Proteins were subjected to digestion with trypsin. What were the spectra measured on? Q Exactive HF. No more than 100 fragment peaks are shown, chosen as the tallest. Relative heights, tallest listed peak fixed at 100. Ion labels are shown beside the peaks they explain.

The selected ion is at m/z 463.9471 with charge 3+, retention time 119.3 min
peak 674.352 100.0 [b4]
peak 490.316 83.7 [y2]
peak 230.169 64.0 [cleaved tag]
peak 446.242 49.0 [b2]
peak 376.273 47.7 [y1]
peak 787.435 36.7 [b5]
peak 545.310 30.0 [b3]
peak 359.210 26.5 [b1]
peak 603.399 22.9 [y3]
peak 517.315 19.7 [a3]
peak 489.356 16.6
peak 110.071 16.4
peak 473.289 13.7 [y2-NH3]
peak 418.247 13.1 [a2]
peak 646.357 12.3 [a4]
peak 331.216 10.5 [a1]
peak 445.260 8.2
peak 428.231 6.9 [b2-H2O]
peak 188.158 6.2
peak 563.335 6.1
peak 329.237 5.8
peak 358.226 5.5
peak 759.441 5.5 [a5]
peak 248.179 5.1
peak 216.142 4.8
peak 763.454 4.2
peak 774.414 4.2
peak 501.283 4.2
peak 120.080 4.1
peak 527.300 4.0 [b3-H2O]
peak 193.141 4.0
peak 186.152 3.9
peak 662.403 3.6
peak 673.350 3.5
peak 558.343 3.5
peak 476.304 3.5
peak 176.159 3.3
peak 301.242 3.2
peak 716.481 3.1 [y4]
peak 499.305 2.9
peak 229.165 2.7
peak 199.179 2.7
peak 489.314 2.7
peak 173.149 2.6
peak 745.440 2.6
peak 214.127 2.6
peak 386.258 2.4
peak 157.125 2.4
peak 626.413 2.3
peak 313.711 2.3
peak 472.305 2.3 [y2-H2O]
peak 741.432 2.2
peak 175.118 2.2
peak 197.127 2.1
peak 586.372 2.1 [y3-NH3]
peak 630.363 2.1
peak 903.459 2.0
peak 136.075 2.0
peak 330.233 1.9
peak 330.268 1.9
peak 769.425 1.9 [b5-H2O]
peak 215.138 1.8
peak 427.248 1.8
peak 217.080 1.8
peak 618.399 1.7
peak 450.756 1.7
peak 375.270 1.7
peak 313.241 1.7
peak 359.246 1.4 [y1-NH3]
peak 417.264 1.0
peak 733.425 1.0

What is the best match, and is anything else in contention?
1) [+229.1629]-ESVEIINK[+229.1629] (0.99)

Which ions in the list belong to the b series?
b1, b2, b3, b4 and b5.

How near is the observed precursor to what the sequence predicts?
The error is -6.2 ppm relative to the theoretical m/z of 463.9500.

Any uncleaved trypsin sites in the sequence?
There are none.